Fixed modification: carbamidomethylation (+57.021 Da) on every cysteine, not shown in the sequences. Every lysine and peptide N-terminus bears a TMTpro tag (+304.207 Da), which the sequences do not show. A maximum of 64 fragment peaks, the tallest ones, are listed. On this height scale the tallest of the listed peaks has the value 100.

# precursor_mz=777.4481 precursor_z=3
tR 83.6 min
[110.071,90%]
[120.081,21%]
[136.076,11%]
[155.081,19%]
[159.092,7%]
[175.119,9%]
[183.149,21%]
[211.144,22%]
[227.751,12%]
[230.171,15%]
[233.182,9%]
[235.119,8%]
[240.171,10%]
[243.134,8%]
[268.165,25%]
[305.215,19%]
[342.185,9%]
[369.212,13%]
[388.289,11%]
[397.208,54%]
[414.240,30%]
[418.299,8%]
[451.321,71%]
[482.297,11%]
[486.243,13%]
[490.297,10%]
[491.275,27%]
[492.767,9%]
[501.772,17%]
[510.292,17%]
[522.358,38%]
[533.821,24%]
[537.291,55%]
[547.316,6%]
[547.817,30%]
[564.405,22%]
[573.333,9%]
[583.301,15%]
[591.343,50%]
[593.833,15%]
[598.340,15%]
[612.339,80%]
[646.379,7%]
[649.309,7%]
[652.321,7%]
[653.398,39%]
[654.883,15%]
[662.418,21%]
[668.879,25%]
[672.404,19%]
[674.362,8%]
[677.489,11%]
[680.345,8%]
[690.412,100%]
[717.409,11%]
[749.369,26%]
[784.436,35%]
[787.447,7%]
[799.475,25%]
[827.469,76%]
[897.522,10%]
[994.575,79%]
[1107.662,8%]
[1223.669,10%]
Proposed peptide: NATVHPGLELPLMMAK
Posterior probability: 99%
Other contenders: nothing close
Molecular formula: C92[13C]14H178N22[15N]4O27S2; Monoisotopic mass: 2329.3147 Da; Intensity explained: 72%; Bonds covered: 13 of 15; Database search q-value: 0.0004; Species: Homo sapiens; Precursor neutral mass: 2329.322 Da
Fragment annotation:
[110.071,90%] = immonium H
[120.081,21%] = ?
[136.076,11%] = ?
[155.081,19%] = internal PG
[159.092,7%] = ?
[175.119,9%] = ?
[183.149,21%] = internal LP-28
[211.144,22%] = internal LP
[227.751,12%] = ?
[230.171,15%] = ?
[233.182,9%] = ?
[235.119,8%] = internal HP
[240.171,10%] = ?
[243.134,8%] = internal LE
[268.165,25%] = internal PGL
[305.215,19%] = whole tag
[342.185,9%] = internal PLM
[369.212,13%] = ?
[388.289,11%] = ?
[397.208,54%] = internal PGLE
[414.240,30%] = b5^2+
[418.299,8%] = ?
[451.321,71%] = y1
[482.297,11%] = ?
[486.243,13%] = ?
[490.297,10%] = b2
[491.275,27%] = b7^2+
[492.767,9%] = ?
[501.772,17%] = ?
[510.292,17%] = internal PGLEL
[522.358,38%] = y2
[533.821,24%] = ?
[537.291,55%] = ?
[547.316,6%] = ?
[547.817,30%] = b8^2+
[564.405,22%] = ?
[573.333,9%] = b3-18
[583.301,15%] = ?
[591.343,50%] = b3
[593.833,15%] = ?
[598.340,15%] = ?
[612.339,80%] = b9^2+
[646.379,7%] = ?
[649.309,7%] = ?
[652.321,7%] = ?
[653.398,39%] = y3
[654.883,15%] = ?
[662.418,21%] = a4
[668.879,25%] = b10^2+
[672.404,19%] = b4-18
[674.362,8%] = ?
[677.489,11%] = ?
[680.345,8%] = ?
[690.412,100%] = b4
[717.409,11%] = b11^2+
[749.369,26%] = ?
[784.436,35%] = y4
[787.447,7%] = ?
[799.475,25%] = a5
[827.469,76%] = b5
[897.522,10%] = y5
[994.575,79%] = y6
[1107.662,8%] = y7
[1223.669,10%] = b9

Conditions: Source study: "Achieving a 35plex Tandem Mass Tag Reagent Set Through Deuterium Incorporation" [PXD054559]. Derived from Homo sapiens. The sample: material: cells. The digesting enzyme was trypsin. Ions fragmented via HCD.